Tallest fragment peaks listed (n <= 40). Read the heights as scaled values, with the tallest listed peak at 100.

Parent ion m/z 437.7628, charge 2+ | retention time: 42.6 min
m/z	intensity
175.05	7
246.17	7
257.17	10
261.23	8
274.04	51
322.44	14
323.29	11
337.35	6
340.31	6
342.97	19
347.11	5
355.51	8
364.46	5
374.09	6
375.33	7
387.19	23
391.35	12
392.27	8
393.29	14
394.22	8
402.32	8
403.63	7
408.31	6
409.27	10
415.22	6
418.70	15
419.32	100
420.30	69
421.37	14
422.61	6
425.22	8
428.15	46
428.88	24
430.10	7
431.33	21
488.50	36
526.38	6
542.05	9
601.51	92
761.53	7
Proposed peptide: LC(cam)LTIVR
How sure: 0.99
Elemental formula: C38H71N11O10S; Mass error: +0.5 ppm; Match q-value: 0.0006; From protein: Cytoplasmic dynein 2 heavy chain 1 (Tb11.02.0030, Q386R7); Order not shown by the fragments: T4-V6
Identified fragments:
- y1, 175.05
- a2, 246.17
- y2-NH3 or b2-NH3, 257.17
- b2 or y2, 274.04
- b3 or y3, 387.19
- precursor-H2O++, 428.88
- y4, 488.50
- y5, 601.51
- y6, 761.53

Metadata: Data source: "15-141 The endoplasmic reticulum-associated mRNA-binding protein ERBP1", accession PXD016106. Source species: Trypanosoma brucei. Conditions of this sample: material: bloodstream-form cells, affinity-purified protein complexes; extract: tandem affinity purification eluate. The digesting enzyme was trypsin. Measured on LTQ Orbitrap (CID). Fragment masses are of low resolution, good to about 0.5 m/z.